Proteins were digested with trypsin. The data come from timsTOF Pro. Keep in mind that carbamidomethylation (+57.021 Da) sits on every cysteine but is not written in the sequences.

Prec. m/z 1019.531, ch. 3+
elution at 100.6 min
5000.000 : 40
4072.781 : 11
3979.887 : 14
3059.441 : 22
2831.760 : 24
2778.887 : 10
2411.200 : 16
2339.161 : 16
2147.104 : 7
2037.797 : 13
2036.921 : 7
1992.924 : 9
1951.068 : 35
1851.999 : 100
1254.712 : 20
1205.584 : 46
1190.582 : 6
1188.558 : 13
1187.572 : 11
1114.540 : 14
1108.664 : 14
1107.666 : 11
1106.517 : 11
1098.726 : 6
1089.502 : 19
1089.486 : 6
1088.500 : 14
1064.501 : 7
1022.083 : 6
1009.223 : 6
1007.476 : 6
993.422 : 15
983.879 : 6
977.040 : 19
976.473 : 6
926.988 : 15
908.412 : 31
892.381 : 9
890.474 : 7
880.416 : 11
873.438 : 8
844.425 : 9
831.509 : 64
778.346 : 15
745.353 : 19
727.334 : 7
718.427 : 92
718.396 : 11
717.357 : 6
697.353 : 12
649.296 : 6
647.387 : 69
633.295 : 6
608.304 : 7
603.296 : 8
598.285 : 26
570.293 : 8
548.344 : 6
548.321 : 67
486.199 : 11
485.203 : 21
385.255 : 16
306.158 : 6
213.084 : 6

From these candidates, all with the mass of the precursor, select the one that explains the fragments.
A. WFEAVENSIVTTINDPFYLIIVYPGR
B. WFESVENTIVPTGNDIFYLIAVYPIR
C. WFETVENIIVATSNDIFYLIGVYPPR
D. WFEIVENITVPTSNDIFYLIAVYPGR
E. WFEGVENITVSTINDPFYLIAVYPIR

B
b and y ion matches: 1 for A, 16 for B, 0 for C, 0 for D and 8 for E.

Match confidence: near certain
What each peak is: y3 (385.255); y4 (548.321); y5 (647.387); y6 (718.427); y7 (831.509); y9 (1107.666); y10 (1254.712); y16 (1851.999); y17 (1951.068); b5 (649.296); b6 (778.346); b7 (892.381); b8 (993.422); b9 (1106.517); b10 (1205.584); b20 (2339.161); b9-H2O (1088.500); b9-NH3 (1089.486); b10-H2O (1187.572); b10-NH3 (1188.558); a2 (306.158); PTGND internal (485.203); PTGNDI internal (598.285); b9-H2O M+1 (1089.502); y9 M+1 (1108.664)